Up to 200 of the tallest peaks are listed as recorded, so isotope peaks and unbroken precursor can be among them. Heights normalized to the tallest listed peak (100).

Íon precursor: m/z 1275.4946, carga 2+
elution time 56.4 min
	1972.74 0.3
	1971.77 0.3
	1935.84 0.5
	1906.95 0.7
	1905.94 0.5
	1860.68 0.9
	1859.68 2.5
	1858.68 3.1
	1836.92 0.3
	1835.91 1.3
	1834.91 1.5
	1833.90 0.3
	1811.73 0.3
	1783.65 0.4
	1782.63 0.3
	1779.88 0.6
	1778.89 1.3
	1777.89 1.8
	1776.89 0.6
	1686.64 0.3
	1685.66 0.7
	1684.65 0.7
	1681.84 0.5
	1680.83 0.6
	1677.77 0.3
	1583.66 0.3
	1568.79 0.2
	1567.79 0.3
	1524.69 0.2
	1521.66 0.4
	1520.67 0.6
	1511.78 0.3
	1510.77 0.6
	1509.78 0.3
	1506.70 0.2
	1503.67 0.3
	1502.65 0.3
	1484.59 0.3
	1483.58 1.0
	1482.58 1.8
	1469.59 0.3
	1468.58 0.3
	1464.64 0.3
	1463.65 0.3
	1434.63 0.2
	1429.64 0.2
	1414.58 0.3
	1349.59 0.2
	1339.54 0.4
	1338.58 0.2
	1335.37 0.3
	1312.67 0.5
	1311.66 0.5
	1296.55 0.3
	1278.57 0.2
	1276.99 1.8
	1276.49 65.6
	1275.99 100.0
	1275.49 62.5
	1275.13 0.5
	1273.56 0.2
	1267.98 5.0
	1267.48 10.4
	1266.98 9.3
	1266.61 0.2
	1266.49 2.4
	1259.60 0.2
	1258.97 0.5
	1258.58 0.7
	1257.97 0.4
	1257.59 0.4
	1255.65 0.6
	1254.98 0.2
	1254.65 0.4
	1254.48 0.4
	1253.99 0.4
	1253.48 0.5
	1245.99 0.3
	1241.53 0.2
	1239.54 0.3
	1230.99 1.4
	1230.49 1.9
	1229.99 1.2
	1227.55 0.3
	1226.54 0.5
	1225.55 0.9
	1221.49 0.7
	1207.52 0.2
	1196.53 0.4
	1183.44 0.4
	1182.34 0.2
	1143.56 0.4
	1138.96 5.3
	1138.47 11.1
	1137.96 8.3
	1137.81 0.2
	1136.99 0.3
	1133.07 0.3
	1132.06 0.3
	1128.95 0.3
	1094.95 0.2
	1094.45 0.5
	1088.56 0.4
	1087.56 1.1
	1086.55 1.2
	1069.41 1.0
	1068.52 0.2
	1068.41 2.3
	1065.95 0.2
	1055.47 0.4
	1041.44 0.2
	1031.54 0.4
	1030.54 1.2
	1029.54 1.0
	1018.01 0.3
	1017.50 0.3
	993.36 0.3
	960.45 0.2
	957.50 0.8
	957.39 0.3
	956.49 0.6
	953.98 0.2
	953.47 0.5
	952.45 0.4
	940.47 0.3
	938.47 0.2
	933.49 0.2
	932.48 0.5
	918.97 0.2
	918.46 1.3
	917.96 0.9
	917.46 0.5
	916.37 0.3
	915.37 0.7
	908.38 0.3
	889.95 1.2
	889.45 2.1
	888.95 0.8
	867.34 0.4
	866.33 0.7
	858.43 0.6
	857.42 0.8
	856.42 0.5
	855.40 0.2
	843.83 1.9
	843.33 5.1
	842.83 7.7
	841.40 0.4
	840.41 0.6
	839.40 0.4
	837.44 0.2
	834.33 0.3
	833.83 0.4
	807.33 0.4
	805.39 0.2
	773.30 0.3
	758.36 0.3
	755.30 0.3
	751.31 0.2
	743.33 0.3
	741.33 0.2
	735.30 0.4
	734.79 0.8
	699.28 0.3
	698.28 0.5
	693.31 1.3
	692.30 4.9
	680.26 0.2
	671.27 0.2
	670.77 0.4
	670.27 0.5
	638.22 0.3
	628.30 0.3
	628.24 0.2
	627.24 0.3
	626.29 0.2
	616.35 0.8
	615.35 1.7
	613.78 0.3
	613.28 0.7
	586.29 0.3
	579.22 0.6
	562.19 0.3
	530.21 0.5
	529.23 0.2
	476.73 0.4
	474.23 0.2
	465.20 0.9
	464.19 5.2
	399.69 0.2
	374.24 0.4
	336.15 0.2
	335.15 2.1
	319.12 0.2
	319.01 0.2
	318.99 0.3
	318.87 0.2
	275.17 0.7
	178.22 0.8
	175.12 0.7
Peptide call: C[+57.0215]DSGFALDSEERN[+0.9840]C[+57.0215]TDIDEC[+57.0215]R
Assignment confidence: almost certain
Precursor mass error: +0.2 ppm
Bonds covered: 17 of 20
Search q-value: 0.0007
Protein's organism: Homo sapiens
Annotation:
- p++ iso1, 1275.99
- p++ iso2, 1276.49
- p++, 1275.49
- y19++ iso1, 1138.47
- p-NH3++ iso1, 1267.48
- p-NH3++, 1266.98
- y19++, 1137.96
- y13++, 842.83
- y19++ iso2, 1138.96
- y3, 464.19
- y13++ iso1, 843.33
- p-NH3++ iso2, 1267.98
- y5, 692.30
- b16, 1858.68
- b16 iso1, 1859.68
- p-H2O++, 1266.49
- y8, 1068.41
- y2, 335.15
- y13++ iso2, 843.83
- p++ iso3, 1276.99
- b13, 1482.58
- y5 iso1, 693.31
- b13 iso1, 1483.58
- y8 iso1, 1069.41
- b16 iso2, 1860.68
- y3 iso1, 465.20
- y11++, 734.79
- b8, 866.33
- y13 iso1, 1685.66
- y1, 175.12
- y13, 1684.65
- y4, 579.22
- y18++, 1094.45
- y10++, 670.27
- y10, 1339.54
- y9, 1183.44
- y11++ iso1, 735.30
- b8 iso1, 867.34
- y6, 807.33
- y13-H2O++, 833.83
- y10++ iso1, 670.77
- y7, 908.38
- y11 iso1, 1469.59
- y11, 1468.58
- y4-NH3, 562.19
- y19-H2O++, 1128.95
- y13-H2O++ iso1, 834.33
- b6, 638.22
- b17, 1971.77
- b7, 751.31
- y17++, 1065.95
- y2 iso1, 336.15
- y18++ iso1, 1094.95

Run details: Taxonomy: Homo sapiens. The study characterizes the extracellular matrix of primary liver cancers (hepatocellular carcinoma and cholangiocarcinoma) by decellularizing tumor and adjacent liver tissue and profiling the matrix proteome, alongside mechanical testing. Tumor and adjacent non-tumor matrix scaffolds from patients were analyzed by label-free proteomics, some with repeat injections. The protease used was trypsin. Spectra from Orbitrap Fusion Lumos, fragmentation method HCD.